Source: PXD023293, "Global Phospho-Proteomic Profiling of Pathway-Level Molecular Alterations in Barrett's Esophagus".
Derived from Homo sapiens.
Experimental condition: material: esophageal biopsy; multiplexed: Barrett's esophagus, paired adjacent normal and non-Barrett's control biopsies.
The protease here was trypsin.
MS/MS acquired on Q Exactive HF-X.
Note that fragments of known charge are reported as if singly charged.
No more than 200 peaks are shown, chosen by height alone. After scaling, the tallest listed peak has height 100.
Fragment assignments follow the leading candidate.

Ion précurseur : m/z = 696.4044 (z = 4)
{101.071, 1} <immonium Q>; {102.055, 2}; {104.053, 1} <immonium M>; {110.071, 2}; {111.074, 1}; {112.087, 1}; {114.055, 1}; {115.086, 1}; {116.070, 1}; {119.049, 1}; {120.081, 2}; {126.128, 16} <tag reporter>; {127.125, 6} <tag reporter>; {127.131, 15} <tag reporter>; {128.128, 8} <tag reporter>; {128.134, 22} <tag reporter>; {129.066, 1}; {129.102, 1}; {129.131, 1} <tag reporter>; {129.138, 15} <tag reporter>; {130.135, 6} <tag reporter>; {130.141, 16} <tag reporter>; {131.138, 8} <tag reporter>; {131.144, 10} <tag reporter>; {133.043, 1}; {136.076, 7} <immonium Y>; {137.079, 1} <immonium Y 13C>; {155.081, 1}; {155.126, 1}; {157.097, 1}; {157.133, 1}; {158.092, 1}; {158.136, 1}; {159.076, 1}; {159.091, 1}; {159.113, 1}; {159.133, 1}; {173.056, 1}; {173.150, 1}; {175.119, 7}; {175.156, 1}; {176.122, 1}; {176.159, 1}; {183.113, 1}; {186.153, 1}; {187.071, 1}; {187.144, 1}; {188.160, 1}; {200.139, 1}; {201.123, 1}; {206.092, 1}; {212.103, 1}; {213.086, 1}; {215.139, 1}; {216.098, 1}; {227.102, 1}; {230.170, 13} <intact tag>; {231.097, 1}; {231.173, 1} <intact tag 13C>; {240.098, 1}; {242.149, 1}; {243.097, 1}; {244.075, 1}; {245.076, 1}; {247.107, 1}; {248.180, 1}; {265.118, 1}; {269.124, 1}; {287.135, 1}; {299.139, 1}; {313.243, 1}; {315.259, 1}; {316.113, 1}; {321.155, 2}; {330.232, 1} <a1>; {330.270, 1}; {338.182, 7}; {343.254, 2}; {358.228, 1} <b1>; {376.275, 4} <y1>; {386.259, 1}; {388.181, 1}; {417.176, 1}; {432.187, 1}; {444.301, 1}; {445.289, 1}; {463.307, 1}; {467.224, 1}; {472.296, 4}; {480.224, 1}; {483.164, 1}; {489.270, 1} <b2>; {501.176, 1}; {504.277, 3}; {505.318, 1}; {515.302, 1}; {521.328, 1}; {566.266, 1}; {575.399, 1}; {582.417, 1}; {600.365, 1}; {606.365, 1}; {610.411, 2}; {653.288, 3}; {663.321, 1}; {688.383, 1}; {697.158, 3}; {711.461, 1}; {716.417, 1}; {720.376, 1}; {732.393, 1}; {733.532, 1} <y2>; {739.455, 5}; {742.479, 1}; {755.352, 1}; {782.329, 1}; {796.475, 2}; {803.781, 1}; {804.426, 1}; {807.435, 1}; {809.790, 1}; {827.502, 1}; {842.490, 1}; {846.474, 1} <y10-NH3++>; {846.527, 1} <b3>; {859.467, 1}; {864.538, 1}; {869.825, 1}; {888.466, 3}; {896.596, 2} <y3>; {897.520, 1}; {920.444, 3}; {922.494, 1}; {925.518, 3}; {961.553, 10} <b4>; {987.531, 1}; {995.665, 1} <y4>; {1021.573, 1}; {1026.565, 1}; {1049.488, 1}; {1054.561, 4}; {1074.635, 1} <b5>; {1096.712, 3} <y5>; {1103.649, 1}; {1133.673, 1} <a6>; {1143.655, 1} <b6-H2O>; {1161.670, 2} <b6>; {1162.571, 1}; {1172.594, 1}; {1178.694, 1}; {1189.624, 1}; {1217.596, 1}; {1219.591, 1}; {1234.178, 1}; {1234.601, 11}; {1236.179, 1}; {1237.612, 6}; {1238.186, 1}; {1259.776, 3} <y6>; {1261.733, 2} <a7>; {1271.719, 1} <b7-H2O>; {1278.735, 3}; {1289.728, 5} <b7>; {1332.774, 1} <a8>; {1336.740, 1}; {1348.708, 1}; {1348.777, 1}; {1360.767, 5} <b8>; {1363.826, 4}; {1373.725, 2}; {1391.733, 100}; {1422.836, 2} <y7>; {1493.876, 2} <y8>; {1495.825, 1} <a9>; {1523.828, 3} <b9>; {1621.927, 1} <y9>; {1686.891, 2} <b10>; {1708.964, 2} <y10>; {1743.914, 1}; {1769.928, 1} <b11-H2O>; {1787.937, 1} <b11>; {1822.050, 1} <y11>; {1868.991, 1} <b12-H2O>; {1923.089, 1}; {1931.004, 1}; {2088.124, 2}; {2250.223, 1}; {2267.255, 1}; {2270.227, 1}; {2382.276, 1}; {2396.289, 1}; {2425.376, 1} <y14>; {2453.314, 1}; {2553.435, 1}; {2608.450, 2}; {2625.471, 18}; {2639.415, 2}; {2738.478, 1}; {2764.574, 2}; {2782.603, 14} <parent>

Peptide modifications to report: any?
Yes (a TMT 6/10/11-plex tag on the N-terminus, a TMT 6/10/11-plex tag on K3, a TMT 6/10/11-plex tag on K14 and a TMT 6/10/11-plex tag on K15).

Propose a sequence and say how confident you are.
{"[TMT6plex]-QMK[TMT6plex]DISQAYYTVYK[TMT6plex]K[TMT6plex]": "99%"}

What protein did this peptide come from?
Annexin A3 (ANXA3, P12429), residues 124 to 138.

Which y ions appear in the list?
y1, y2, y3, y4, y5, y6, y7, y8, y9, y10, y11 and y14.

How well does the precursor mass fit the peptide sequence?
The theoretical m/z is 696.4050, which gives an error of -0.9 ppm.

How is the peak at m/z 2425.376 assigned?
The ion y14 accounts for m/z 2425.376: the last 14 residues (MKDISQAYYTVYKK), charge 1+.